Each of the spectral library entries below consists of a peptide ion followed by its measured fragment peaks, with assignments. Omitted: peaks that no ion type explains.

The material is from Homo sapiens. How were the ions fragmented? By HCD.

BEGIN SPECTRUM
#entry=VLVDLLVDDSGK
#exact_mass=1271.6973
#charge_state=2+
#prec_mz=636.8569
mz	Abundance	Ion
185.165	100	a2
213.161	55	b2
291.166	22	y3
328.189	22	int. LVD
406.193	20	y4
620.286	35	y6
733.379	42	y7
846.464	33	y8
961.496	50	y9
1060.553	57	y10
END SPECTRUM
Confidence in the match: near certain

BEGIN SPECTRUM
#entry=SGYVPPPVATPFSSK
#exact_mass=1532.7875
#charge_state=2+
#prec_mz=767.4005
mz	Abundance	Ion
129.102	8	y1-H2O
136.076	100	immonium Y
145.061	2	b2
147.113	7	y1
167.118	6	int. PP-CO
169.134	8	int. VP-CO
195.113	9	int. PP
197.129	10	int. VP
234.145	6	y2
268.165	4	int. PVA
280.129	2	a3
294.181	5	int. VPP
308.124	75	b3
321.176	5	y3
365.219	5	int. PPVA
369.213	3	int. PVAT
379.197	7	a4
391.234	8	int. VPPP
407.193	3	b4
462.272	5	int. PPPVA
466.267	9	int. PPVAT
467.254	17	y9^2
506.777	2	y10-H2O^2
515.782	69	y10^2
547.289	3	y5-H2O
563.318	9	int. PPPVAT
564.309	31	y11^2
565.298	35	y5
666.346	10	y6
737.383	19	y7
836.454	8	y8
915.498	4	y9-H2O
933.505	45	y9
1012.546	5	y10-H2O
1030.557	33	y10
1109.590	5	y11-H2O
1127.610	50	y11
END SPECTRUM
Confidence in the match: near certain